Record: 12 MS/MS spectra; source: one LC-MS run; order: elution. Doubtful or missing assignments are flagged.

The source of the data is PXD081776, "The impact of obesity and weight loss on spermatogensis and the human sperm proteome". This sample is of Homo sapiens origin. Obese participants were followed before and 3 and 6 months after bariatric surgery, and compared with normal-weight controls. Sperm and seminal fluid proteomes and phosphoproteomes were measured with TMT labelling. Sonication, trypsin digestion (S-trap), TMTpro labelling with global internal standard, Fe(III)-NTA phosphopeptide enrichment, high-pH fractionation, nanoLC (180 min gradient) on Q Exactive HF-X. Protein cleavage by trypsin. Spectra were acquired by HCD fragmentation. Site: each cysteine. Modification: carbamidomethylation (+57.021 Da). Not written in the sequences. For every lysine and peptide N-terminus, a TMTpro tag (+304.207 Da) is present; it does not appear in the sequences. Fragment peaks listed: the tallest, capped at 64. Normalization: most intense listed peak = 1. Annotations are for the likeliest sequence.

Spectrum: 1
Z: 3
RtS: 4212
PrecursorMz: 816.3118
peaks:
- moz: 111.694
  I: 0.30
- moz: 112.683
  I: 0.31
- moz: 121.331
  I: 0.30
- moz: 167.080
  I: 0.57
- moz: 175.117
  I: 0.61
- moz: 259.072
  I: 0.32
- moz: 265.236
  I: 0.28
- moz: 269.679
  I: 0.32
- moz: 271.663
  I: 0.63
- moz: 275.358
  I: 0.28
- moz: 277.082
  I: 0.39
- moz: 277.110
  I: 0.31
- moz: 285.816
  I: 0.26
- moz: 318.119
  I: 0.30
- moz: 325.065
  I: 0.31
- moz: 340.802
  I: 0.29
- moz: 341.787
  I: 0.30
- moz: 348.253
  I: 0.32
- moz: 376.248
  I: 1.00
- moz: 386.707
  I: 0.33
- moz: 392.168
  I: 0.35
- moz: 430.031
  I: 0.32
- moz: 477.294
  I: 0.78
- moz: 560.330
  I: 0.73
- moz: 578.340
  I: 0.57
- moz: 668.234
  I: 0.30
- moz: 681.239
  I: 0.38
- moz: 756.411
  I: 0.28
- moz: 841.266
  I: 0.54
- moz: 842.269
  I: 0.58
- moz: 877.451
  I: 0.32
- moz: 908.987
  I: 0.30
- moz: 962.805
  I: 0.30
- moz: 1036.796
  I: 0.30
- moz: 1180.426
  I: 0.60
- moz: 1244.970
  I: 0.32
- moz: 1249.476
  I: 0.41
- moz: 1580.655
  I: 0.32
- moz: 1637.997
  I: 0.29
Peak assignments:
175.117,y1 +R
392.168,y3 +GC
681.239,y5 +CE
841.266,y6 +C
376.248,b1 +A
477.294,b2 +T
578.340,b3 +T
318.119,y2-NH3
560.330,b3-H2O
348.253,a1
842.269,y6+i
Best match: ATTM[Oxidation]ES[Phospho]CPSLQCCEGCR, 0.75; or ATTM[Oxidation]ESCPS[Phospho]LQCCEGCR, 0.15; or something else, 0.10
Protein: Protein FAM24A (FAM24A, A6NFZ4) | Position in protein: 70-86 | Taxon: Homo sapiens

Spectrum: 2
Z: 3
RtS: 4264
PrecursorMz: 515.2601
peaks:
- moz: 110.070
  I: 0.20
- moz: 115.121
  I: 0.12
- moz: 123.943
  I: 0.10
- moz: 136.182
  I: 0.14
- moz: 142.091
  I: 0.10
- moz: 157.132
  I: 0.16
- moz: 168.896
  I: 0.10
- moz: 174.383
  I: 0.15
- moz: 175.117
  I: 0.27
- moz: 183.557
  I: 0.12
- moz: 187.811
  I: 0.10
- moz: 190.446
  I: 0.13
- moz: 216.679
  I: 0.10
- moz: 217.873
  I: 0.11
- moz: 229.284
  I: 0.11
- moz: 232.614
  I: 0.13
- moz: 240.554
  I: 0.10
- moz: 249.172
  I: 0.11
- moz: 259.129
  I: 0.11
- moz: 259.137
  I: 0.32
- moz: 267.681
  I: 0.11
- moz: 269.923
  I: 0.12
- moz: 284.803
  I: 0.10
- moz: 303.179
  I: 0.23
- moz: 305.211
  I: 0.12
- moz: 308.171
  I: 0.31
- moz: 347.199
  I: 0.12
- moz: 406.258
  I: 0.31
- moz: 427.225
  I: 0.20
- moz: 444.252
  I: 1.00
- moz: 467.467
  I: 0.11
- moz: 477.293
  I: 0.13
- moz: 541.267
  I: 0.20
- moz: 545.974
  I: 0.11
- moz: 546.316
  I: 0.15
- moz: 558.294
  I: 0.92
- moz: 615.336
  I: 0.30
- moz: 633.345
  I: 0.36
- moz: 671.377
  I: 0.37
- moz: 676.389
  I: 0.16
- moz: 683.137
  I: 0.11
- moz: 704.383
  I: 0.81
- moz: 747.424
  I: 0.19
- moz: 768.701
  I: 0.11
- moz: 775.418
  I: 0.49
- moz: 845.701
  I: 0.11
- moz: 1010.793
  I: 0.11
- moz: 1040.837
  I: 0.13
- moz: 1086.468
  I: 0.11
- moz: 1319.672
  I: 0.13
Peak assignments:
175.117,y1 +R
347.199,y3 +AT
444.252,y4 +P
558.294,y5 +N
671.377,y6 +I
406.258,b1 +T
477.293,b2 +A
259.137,y2-NH3
427.225,y4-NH3
541.267,y5-NH3
546.316,b3-H3PO4
633.345,b4-H3PO4
704.383,b5-H3PO4
775.418,b6-H3PO4
305.211,tag ion
Best match: TAS[Phospho]SAAINPATR, 0.65; or TASS[Phospho]AAINPATR, 0.35
Protein: PIK3R3 upstream open reading frame protein (P3R3URF, A0A087WWA1) | Position in protein: 50-61 | Taxon: Homo sapiens

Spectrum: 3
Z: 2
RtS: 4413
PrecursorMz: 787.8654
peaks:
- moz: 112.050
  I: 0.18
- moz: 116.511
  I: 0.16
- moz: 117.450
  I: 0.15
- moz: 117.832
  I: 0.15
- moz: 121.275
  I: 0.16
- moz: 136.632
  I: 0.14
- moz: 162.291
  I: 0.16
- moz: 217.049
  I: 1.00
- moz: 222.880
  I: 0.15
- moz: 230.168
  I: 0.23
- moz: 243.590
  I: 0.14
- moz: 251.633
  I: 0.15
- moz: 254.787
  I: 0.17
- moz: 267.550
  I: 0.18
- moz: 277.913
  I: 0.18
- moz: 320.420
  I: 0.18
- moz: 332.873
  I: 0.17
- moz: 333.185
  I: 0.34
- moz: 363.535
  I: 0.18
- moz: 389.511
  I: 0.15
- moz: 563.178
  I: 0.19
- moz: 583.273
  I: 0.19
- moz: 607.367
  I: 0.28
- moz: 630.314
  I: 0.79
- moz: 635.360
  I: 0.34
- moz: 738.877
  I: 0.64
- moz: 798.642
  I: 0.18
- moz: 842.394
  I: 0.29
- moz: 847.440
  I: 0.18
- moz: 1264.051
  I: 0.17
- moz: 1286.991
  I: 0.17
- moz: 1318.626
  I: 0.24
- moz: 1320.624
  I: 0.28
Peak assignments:
333.185,y3 +GTR
635.360,b4
847.440,b6 +PD
630.314,y6-H3PO4
842.394,y8-H3PO4
738.877,p-H3PO4²⁺
Best match: GSSVPDVS[Phospho]EGTR, 0.85; or something else, 0.15
Calculated monoisotopic mass: 1573.7310 Da | Precursor error: -9.3 ppm | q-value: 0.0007 | Protein: EF-hand calcium-binding domain-containing protein 6 (EFCAB6, Q5THR3) | Position in protein: 1261-1272 | Taxon: Homo sapiens

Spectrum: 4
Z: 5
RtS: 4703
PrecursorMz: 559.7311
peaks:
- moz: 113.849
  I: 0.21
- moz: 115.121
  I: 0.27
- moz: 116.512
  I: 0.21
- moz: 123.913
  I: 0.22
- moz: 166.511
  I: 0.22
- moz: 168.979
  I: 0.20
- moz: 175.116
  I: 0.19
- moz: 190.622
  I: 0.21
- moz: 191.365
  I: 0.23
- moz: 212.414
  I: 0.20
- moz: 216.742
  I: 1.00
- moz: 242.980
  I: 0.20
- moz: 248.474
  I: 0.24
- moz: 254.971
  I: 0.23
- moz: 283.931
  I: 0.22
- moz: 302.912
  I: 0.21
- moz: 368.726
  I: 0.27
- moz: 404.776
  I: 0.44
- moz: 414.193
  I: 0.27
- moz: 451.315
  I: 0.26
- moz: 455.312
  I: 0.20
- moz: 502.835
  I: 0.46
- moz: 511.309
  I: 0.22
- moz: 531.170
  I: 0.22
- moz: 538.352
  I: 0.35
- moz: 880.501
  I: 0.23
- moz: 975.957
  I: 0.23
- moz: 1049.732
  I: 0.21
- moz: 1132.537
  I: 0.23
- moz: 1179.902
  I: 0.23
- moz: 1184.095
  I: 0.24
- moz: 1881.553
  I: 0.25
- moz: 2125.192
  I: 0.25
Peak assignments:
451.315,y1 +K
368.726,y4²⁺ +PST
404.776,b2²⁺ +AK
502.835,b4²⁺ +PV
538.352,b5²⁺ +A
Best match: AKPVAPVSSKT[Phospho]PSTK, 0.50; or AKPVAPVS[Phospho]SKTPSTK, 0.15; or AKPVAPVSS[Phospho]KTPSTK, 0.15; or something else, 0.20
Protein: Fibrous sheath-interacting protein 2 (FSIP2, Q5CZC0) | Position in protein: 1557-1571 | Taxon: Homo sapiens

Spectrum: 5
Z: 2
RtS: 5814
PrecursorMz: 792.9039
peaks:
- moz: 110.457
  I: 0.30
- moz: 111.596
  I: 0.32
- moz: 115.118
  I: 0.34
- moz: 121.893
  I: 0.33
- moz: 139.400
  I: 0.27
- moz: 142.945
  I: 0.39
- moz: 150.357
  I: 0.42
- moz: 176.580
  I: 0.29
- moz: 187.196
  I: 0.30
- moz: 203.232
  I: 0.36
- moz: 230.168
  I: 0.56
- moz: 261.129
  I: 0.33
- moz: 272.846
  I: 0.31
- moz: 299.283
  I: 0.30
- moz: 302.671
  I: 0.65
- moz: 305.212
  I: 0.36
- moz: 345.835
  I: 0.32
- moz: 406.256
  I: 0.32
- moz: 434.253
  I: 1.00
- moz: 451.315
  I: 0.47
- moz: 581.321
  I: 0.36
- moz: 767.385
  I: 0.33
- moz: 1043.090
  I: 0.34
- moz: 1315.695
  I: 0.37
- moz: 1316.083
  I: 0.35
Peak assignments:
451.315,y1 +K
434.253,b1 +E
581.321,b2 +F
767.385,b4 +AD
406.256,a1
305.212,tag ion
Best match: EFADS[Phospho]ISK, 0.55; or EFADSIS[Phospho]K, 0.40
Protein: A-kinase anchor protein 4 (AKAP4, Q5JQC9) | Position in protein: 324-331 | Taxon: Homo sapiens

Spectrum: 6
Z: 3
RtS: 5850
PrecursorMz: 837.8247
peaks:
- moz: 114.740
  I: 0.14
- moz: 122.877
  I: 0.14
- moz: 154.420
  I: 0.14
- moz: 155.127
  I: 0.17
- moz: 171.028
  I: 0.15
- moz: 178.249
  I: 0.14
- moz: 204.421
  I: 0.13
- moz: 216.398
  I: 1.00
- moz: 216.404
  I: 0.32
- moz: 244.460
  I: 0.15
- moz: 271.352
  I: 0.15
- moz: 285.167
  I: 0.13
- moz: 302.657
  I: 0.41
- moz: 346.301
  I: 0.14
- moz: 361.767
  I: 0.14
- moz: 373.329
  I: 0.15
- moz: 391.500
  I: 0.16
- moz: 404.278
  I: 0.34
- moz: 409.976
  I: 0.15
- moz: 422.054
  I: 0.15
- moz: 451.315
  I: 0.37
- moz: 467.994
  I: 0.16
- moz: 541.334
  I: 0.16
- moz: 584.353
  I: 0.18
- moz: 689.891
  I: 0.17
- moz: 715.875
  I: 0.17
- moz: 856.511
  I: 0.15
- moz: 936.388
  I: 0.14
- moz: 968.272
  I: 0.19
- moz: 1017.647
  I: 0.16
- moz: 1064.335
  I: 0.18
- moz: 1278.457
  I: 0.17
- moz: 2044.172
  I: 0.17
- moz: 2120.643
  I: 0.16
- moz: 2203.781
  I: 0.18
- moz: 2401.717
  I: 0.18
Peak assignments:
451.315,y1 +K
1017.647,y7
404.278,b1 +V
541.334,b2 +H
2044.172,b14-NH3
Best match: VHS[Phospho]SGKPIPASVVLK, 0.40; or VHSS[Phospho]GKPIPASVVLK, 0.40; or VHSSGKPIPAS[Phospho]VVLK, 0.05
Protein: A-kinase anchor protein 4 (AKAP4, Q5JQC9) | Position in protein: 354-368 | Taxon: Homo sapiens

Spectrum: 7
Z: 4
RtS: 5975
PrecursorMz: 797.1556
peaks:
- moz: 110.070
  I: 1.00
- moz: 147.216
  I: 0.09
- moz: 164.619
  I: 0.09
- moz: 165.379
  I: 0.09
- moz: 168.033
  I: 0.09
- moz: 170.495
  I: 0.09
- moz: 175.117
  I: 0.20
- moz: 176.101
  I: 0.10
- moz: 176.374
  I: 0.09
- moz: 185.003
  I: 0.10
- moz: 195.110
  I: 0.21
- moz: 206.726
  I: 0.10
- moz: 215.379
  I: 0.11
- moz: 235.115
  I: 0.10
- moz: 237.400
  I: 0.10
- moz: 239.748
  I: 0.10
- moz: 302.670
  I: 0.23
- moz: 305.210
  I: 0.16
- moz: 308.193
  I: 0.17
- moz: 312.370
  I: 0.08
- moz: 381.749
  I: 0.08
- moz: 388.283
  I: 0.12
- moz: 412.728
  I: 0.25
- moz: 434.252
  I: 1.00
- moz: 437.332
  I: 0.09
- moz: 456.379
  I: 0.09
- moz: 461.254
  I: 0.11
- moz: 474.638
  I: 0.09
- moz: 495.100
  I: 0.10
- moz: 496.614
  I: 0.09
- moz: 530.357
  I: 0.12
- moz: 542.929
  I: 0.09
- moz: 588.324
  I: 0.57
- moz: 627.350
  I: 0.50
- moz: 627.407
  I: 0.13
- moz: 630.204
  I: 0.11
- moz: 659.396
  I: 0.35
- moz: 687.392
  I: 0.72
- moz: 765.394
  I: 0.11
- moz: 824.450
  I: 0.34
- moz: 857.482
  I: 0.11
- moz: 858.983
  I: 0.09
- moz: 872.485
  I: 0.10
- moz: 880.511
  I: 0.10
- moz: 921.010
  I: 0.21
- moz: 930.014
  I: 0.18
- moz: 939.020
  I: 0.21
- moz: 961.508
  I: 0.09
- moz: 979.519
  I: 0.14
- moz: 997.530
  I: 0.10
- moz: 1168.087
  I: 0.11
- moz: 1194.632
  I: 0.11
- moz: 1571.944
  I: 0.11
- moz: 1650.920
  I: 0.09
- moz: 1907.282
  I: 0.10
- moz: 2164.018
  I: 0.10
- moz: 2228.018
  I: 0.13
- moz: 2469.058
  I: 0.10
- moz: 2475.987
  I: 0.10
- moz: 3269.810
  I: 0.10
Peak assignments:
175.117,y1 +R
627.350,y5
434.252,b1 +E
588.324,b3 +PG
687.392,b4 +V
824.450,b5 +H
412.728,b5²⁺
461.254,b6²⁺ +P
979.519,y9-H3PO4
659.396,a4
195.110,int PP
235.115,int HP
308.193,int PPI
530.357,int PK
627.407,int PPK
110.070,imm. H
305.210,tag ion
Best match: EPGVHPPIPPKPSS[Phospho]PVSS[Phospho]PNQLR, 0.45; or EPGVHPPIPPKPS[Phospho]S[Phospho]PVSSPNQLR, 0.20; or EPGVHPPIPPKPS[Phospho]SPVSS[Phospho]PNQLR, 0.10; or EPGVHPPIPPKPSS[Phospho]PVS[Phospho]SPNQLR, 0.10; or something else, 0.15
Protein: Sciellin (SCEL, O95171) | Position in protein: 183-205 | Taxon: Homo sapiens

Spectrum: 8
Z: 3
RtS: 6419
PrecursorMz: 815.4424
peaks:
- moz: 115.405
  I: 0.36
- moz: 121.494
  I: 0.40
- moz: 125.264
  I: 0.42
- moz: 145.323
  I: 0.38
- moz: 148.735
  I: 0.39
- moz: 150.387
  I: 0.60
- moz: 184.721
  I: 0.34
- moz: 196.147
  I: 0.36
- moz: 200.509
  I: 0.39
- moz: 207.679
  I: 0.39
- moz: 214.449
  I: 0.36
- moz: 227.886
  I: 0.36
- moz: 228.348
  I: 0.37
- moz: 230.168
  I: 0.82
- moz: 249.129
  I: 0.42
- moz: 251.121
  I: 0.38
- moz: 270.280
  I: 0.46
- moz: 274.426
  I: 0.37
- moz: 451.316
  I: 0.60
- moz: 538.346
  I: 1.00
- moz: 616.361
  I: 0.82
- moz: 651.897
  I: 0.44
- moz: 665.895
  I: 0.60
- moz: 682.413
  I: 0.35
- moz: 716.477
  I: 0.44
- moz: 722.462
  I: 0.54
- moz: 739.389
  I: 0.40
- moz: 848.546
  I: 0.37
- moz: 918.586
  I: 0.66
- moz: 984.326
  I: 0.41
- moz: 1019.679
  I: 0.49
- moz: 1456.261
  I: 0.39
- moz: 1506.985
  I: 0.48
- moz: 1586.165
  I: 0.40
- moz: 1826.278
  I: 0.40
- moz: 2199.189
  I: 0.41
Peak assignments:
451.316,y1 +K
538.346,y2 +S
722.462,y4 +AL
918.586,y6 +PV
Best match: KTPST[Phospho]GS[Phospho]VPVALSK, 0.20; or KTPS[Phospho]TGS[Phospho]VPVALSK, 0.20; or KT[Phospho]PSTGS[Phospho]VPVALSK, 0.15; or KTPS[Phospho]T[Phospho]GSVPVALSK, 0.10; or something else, 0.35

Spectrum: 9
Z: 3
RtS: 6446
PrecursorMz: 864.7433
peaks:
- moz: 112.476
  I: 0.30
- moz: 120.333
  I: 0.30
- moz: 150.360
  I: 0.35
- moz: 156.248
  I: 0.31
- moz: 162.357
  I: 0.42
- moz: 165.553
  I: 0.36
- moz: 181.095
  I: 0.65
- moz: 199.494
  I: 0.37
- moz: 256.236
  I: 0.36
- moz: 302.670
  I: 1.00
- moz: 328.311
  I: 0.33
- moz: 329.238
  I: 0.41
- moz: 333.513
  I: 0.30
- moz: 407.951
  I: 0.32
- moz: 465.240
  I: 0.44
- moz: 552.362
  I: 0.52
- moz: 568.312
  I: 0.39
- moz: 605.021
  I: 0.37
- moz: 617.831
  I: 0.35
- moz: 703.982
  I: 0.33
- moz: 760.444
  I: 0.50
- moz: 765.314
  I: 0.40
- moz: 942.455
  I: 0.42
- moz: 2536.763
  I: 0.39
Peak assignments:
552.362,y2 +TK
465.240,b1 +C
942.455,b5
Best match: CVYQSLYM[Oxidation]GNEPT[Phospho]PTK, 0.35; or CVYQSLY[Phospho]M[Oxidation]GNEPTPTK, 0.15; or something else, 0.50

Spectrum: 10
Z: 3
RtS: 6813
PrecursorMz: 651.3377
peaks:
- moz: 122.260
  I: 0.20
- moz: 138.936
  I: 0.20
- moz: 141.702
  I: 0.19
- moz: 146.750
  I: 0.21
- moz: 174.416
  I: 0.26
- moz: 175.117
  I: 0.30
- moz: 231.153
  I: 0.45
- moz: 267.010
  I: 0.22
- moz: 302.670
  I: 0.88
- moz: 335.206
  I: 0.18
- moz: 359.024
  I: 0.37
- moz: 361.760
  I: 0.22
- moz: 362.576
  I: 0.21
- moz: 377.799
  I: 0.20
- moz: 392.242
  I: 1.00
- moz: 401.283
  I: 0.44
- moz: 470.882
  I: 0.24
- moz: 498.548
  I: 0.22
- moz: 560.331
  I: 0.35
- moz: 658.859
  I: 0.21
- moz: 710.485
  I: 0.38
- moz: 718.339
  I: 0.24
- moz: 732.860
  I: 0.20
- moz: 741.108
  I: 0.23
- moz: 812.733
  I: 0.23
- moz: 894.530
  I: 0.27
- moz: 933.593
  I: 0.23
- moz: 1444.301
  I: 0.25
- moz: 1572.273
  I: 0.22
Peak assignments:
175.117,y1 +R
401.283,y3 +LL
710.485,y6 +PIV
392.242,b1 +S
560.331,b3 +PA
894.530,y8-H3PO4
Best match: SPAQGQSDS[Phospho]PIVLLR, 0.85; or something else, 0.15
Calculated monoisotopic mass: 1951.0100 Da | Precursor error: -9.6 ppm | Protein: Cilia- and flagella-associated protein 45 (CFAP45, Q9UL16) | Position in protein: 44-58 | Taxon: Homo sapiens

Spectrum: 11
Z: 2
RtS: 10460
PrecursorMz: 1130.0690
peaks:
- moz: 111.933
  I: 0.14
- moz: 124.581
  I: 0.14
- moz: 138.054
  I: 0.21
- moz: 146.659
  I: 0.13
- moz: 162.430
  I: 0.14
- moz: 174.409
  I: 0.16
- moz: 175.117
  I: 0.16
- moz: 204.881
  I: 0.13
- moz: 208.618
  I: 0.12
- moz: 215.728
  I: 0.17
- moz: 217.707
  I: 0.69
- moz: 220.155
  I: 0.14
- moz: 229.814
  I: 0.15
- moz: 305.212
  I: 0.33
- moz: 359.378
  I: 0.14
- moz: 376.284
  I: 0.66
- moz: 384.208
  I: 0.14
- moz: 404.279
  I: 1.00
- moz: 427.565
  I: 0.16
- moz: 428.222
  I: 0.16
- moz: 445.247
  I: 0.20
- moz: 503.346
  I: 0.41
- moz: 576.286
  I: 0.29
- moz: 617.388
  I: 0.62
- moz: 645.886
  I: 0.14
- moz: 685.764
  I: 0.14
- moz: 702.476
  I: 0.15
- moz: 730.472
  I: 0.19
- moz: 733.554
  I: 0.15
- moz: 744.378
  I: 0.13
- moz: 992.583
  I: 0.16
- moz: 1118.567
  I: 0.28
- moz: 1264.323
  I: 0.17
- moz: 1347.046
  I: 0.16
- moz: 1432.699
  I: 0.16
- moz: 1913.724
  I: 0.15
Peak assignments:
175.117,y1 +R
445.247,y4 +NVG
576.286,y5 +M
404.279,b1 +V
503.346,b2 +V
617.388,b3 +N
730.472,b4 +L
428.222,y4-NH3
744.378,y7-H3PO4
1118.567,y10-H3PO4
376.284,a1
702.476,a4
305.212,tag ion
Best match: VVNLPTDLFNS[Phospho]VMNVGR, 0.90; or VVNLPT[Phospho]DLFNSVMNVGR, 0.05
Calculated monoisotopic mass: 2258.1455 Da | Precursor error: -9.8 ppm

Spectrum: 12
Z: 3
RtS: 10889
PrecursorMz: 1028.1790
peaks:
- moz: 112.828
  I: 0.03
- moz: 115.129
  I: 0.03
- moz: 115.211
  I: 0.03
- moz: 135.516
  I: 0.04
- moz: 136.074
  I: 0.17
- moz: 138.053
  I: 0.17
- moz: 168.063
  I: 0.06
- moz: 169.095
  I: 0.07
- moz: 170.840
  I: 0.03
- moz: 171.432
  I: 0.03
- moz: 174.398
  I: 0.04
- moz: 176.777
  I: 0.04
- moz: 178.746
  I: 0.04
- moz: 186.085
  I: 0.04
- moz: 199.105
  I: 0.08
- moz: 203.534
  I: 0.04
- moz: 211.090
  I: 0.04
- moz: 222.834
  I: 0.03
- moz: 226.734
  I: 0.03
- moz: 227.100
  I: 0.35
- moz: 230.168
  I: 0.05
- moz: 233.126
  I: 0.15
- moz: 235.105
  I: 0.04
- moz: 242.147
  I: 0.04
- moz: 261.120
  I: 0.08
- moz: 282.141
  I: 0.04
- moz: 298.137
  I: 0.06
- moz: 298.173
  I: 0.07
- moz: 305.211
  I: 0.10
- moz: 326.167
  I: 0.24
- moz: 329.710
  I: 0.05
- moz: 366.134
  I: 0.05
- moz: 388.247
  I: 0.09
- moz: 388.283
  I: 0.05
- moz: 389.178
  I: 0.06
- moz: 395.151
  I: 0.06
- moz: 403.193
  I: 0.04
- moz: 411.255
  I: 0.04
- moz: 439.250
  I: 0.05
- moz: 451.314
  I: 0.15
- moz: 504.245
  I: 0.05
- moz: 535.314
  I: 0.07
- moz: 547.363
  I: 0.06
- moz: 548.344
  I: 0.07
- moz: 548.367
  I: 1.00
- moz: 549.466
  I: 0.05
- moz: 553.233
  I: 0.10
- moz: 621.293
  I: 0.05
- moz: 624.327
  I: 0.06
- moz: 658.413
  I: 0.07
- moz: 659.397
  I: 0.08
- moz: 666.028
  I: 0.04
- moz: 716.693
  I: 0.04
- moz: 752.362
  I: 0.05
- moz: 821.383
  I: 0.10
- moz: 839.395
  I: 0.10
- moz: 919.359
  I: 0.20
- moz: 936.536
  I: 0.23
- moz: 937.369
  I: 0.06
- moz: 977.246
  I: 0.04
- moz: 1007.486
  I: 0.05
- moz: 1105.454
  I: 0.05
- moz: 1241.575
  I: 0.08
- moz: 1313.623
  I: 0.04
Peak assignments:
451.314,y1 +K
548.367,y2 +P
936.536,y5 +PYQ
937.369,b5
1105.454,b7 +PA
658.413,y3-H2O
659.397,y3-NH3
535.314,b2-H3PO4
752.362,b4-H3PO4
839.395,b5-H3PO4
919.359,b5-H2O
1007.486,b7-H3PO4
1241.575,b9-H3PO4
169.095,int PA
186.085,int QG
199.105,int PE-CO
227.100,int PE
233.126,int PY-CO
235.105,int AY
242.147,int LQ
261.120,int PY
298.137,int APE
326.167,int PEV
389.178,int PYQ
403.193,int PAYA
439.250,int PEVL
624.327,int PEVLQG
136.074,imm. Y
305.211,tag ion
Best match: T[Phospho]FCGSPAYAAPEVLQGIPYQPK, 0.90
Calculated monoisotopic mass: 3081.5532 Da | Precursor error: -12.3 ppm | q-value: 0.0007 | Protein: Testis-specific serine/threonine-protein kinase 1 (TSSK1B, Q9BXA7) | Position in protein: 174-195 | Taxon: Homo sapiens